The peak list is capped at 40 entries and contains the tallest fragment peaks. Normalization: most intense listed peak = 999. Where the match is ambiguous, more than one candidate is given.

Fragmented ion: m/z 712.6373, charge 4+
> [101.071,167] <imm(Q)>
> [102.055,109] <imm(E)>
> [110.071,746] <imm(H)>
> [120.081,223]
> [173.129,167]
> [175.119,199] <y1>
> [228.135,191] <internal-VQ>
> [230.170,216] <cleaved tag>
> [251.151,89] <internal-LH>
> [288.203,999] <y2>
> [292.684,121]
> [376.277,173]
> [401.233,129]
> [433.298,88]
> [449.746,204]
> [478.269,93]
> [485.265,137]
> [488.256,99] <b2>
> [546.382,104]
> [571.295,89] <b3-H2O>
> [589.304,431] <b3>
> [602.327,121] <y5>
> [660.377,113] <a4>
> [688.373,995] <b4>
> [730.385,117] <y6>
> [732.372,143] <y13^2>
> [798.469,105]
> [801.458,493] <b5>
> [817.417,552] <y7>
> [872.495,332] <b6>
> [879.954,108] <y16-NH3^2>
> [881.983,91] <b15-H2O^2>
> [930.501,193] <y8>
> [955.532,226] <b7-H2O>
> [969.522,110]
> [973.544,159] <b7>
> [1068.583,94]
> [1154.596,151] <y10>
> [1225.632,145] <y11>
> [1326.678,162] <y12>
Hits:
  (tmt)-EETVLATVQALHTASHLSQQADLR [0.99]
Modified residues: a TMT 6/10/11-plex tag on the N-terminus
Elemental formula: C119[13C]4H204N35[15N]O41
Mass error: +3.9 ppm
Share of listed intensity explained: 81%
Backbone bonds with an ion: 16 of 23
Taxon: Rattus norvegicus
Stretches of unproven order: E1-E2, V8-L11, S15-H16, Q20-D22

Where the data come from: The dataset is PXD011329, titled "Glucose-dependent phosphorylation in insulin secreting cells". Organism: Rattus norvegicus. The proteins had been digested by trypsin. Instrument used: LTQ Orbitrap Elite.